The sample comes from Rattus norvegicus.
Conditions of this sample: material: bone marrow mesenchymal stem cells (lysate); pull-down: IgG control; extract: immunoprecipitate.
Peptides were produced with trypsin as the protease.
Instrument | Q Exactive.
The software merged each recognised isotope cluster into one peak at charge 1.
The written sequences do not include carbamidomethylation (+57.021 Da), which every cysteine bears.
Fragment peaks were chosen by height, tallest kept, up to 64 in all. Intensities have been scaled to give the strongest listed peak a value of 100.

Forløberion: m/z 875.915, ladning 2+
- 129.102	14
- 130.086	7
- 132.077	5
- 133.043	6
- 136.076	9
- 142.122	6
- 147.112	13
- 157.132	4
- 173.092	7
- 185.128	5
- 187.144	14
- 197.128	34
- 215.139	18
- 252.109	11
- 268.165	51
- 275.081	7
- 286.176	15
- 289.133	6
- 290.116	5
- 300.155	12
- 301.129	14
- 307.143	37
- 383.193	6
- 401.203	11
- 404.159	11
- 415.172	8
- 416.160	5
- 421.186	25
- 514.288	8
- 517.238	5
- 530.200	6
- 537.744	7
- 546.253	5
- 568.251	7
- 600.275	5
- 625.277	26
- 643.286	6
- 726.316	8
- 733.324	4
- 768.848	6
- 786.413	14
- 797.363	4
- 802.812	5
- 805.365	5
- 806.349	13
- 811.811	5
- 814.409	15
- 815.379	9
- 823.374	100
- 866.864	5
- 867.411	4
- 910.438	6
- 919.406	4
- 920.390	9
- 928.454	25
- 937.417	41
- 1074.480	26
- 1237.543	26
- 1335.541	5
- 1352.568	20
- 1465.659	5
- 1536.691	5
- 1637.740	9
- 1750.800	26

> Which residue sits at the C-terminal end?
Lysine [K].

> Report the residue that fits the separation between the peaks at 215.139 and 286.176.
That is a gap of 71.037, so it matches alanine (A) (residue mass 71.037).

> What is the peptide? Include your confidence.
LTALDYHNPTGFNCK
Est. probability: 0.99

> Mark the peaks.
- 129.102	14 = y1-H2O
- 130.086	7 = y1-NH3
- 132.077	5 = n/a
- 133.043	6 = immonium C(cam)
- 136.076	9 = immonium Y
- 142.122	6 = n/a
- 147.112	13 = y1
- 157.132	4 = internal AL-CO
- 173.092	7 = internal TA
- 185.128	5 = internal AL
- 187.144	14 = a2
- 197.128	34 = b2-H2O
- 215.139	18 = b2
- 252.109	11 = internal HN
- 268.165	51 = b3-H2O
- 275.081	7 = internal NC
- 286.176	15 = b3
- 289.133	6 = y2-H2O
- 290.116	5 = y2-NH3
- 300.155	12 = internal ALD
- 301.129	14 = internal YH
- 307.143	37 = y2
- 383.193	6 = n/a
- 401.203	11 = internal TALD
- 404.159	11 = y3-NH3
- 415.172	8 = internal YHN
- 416.160	5 = n/a
- 421.186	25 = y3
- 514.288	8 = b5
- 517.238	5 = internal PTGFN
- 530.200	6 = internal DYHN
- 537.744	7 = y9++
- 546.253	5 = n/a
- 568.251	7 = y4
- 600.275	5 = n/a
- 625.277	26 = y5
- 643.286	6 = n/a
- 726.316	8 = y6
- 733.324	4 = y12++
- 768.848	6 = y13++
- 786.413	14 = a7
- 797.363	4 = n/a
- 802.812	5 = n/a
- 805.365	5 = y7-H2O
- 806.349	13 = y7-NH3
- 811.811	5 = n/a
- 814.409	15 = b7
- 815.379	9 = n/a
- 823.374	100 = y7
- 866.864	5 = n/a
- 867.411	4 = p-NH3++
- 910.438	6 = b8-H2O
- 919.406	4 = y8-H2O
- 920.390	9 = y8-NH3
- 928.454	25 = b8
- 937.417	41 = y8
- 1074.480	26 = y9
- 1237.543	26 = y10
- 1335.541	5 = y11-NH3
- 1352.568	20 = y11
- 1465.659	5 = y12
- 1536.691	5 = y13
- 1637.740	9 = y14
- 1750.800	26 = n/a

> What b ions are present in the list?
b2, b3, b5, b7 and b8.

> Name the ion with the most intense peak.
The m/z 823.374 peak is y7, meaning the last 7 residues (PTGFNCK), charge 1+.

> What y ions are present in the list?
y1, y2, y3, y4, y5, y6, y7, y8, y9, y10, y11, y12, y13 and y14.